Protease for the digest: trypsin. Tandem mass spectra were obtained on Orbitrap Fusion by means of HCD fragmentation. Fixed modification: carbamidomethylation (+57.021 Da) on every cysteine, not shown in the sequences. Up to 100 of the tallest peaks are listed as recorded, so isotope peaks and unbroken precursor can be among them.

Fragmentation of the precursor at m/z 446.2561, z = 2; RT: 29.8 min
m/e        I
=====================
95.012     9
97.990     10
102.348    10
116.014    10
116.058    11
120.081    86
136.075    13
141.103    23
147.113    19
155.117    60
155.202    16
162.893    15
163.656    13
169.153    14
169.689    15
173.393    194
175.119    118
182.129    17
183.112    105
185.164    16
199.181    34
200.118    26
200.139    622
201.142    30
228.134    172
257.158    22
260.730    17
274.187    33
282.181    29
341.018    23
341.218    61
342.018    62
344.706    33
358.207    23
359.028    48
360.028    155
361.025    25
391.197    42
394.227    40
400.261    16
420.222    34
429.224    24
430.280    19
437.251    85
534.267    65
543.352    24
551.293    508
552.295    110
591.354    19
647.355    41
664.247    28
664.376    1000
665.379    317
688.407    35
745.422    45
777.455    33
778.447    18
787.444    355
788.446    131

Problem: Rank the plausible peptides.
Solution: NLLNYVR
Confidence: 99%

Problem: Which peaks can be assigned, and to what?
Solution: 175.119 -> y1; 274.187 -> y2; 437.251 -> y3; 551.293 -> y4; 664.376 -> y5; 777.455 -> y6; 228.134 -> b2; 341.218 -> b3; 257.158 -> y2-NH3; 420.222 -> y3-NH3; 534.267 -> y4-NH3; 647.355 -> y5-NH3; 200.139 -> a2; 391.197 -> internal LNY; 136.075 -> immonium Y; 201.142 -> a2 isotope; 552.295 -> y4 isotope; 665.379 -> y5 isotope

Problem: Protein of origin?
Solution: Transport permease protein (drrB, A0A0D8FX84), residues 29 to 35.

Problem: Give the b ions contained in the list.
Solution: b2 and b3.